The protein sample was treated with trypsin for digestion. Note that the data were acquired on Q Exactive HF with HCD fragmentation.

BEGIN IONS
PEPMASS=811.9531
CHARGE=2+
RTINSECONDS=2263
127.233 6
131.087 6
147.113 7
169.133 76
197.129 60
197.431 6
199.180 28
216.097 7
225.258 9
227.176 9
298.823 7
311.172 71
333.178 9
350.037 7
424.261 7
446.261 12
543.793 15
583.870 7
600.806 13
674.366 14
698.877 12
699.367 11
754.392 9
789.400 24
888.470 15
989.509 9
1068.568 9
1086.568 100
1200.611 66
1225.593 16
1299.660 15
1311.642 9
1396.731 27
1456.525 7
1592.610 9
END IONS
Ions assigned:
  147.113 y1
  333.178 y3
  446.261 y4
  674.366 y6
  789.400 y7
  888.470 y8
  989.509 y9
  1086.568 y10
  543.793 y10++
  1200.611 y11
  600.806 y11++
  1299.660 y12
  1396.731 y13
  698.877 y13++
  227.176 b2
  1068.568 y10-H2O
  199.180 a2
  169.133 int. PV-CO
  197.129 int. PV
  311.172 int. PVN
Best candidate: IIPVNPTVDEVLGEK
Estimated probability: 99%
Mods: none
Elemental formula: C73H123N17O24
Explained intensity: 83%
Neutral mass: 1621.892 Da